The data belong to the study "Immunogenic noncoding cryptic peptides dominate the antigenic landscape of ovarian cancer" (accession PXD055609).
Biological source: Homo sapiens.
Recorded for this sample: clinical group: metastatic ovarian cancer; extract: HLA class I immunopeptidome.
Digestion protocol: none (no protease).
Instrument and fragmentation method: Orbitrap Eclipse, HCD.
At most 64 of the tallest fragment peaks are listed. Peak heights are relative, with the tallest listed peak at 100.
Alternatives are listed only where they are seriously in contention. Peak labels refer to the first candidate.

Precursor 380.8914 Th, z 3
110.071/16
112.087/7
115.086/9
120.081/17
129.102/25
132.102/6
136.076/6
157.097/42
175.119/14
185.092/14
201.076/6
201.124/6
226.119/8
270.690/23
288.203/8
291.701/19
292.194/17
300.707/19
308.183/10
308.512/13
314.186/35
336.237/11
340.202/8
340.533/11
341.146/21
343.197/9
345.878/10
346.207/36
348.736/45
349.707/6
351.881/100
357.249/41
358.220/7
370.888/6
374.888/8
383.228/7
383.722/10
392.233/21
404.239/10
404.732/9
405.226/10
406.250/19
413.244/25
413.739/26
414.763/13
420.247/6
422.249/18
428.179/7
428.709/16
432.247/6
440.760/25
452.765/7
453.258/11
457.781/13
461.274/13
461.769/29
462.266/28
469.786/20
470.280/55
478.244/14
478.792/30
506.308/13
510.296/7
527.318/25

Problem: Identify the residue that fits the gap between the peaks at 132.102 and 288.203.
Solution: Delta = 156.101; match: arginine (R) (residue mass 156.101).

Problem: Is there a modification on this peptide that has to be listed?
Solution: No, there is none to report.

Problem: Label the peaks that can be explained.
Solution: y1 132.102, y2 288.203, y4++ 300.707, y5++ 357.249, y6++ 414.763, y7++ 478.792, y8++ 527.318, y8+++ 351.881, b2 185.092, b4 428.179, y4-NH3++ 292.194, y5-NH3++ 348.736, y6-NH3++ 406.250, y7-H2O++ 469.786, y7-NH3++ 470.280, a2 157.097, precursor-H2O+++ 374.888, PQD internal 341.146, R-NH3 immonium 112.087

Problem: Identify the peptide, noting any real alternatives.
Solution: SPQDLRRRL
Confidence: 99%